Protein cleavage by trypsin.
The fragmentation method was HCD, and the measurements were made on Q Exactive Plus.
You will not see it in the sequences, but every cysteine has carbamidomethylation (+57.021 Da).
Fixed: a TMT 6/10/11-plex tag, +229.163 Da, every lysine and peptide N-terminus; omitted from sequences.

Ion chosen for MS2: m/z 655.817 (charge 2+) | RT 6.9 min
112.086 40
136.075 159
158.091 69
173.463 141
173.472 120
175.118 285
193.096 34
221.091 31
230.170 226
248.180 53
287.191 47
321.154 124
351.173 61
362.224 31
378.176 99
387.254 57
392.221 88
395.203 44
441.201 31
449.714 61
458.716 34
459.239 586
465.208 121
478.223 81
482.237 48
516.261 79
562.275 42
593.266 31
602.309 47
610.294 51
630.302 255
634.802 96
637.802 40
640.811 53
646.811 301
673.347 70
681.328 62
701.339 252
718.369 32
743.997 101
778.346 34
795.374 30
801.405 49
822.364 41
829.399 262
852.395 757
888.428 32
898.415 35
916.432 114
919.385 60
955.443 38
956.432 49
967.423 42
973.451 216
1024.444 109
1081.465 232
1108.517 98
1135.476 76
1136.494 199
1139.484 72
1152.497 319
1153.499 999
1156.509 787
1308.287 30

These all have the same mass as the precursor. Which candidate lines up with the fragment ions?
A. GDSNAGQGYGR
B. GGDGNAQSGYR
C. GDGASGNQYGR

Option B. b and y ions with a match: 6 for A, 17 for B and 8 for C.

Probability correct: 0.99
Peak labels: {"immonium R-NH3": 112.086, "immonium Y": 136.075, "y1-NH3": 158.091, "y1": 175.118, "internal GY-CO": 193.096, "internal GY": 221.091, "cleaved tag": 230.170, "b1": 287.191, "y2-NH3": 321.154, "y3-NH3": 378.176, "y3": 395.203, "b3": 459.239, "y4-NH3": 465.208, "y4": 482.237, "b4": 516.261, "y5-NH3": 593.266, "a5": 602.309, "y5": 610.294, "b5": 630.302, "precursor-H2O++": 646.811, "a6": 673.347, "y6": 681.328, "b6": 701.339, "y7-NH3": 778.346, "y7": 795.374, "a7": 801.405, "b7": 829.399, "y8": 852.395, "b8-H2O": 898.415, "b8": 916.432, "b9-H2O": 955.443, "b9-NH3": 956.432, "y9": 967.423, "b9": 973.451, "y10": 1024.444}